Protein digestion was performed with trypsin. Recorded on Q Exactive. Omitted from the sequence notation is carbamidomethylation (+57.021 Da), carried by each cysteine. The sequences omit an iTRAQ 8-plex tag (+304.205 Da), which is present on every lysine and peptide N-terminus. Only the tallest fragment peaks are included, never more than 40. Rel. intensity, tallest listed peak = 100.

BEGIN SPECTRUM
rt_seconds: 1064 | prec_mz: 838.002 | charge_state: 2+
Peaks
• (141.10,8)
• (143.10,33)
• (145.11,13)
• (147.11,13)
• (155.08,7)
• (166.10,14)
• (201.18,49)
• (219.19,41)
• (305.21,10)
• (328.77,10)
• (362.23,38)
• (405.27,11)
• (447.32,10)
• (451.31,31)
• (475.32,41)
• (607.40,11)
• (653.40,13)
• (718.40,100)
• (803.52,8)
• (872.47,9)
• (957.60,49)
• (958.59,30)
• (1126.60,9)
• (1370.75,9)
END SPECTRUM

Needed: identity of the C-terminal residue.
Lysine (K)

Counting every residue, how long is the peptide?
12 residues in total.

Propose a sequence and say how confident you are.
GLAGDPGPVGVK (prob. 99%)

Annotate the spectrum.
451.31 [y1] | 607.40 [y3] | 803.52 [y5] | 957.60 [y7] | 362.23 [b1] | 475.32 [b2] | 718.40 [b5] | 872.47 [b7] | 447.32 [a2] | 155.08 [internal PG] | 305.21 [whole tag]

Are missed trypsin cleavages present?
No missed cleavages.

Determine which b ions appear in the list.
b1, b2, b5 and b7.

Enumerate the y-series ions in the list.
y1, y3, y5 and y7.

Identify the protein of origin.
Collagen type I alpha 2 (COLlA2, E2IPR2), residues 333 to 344.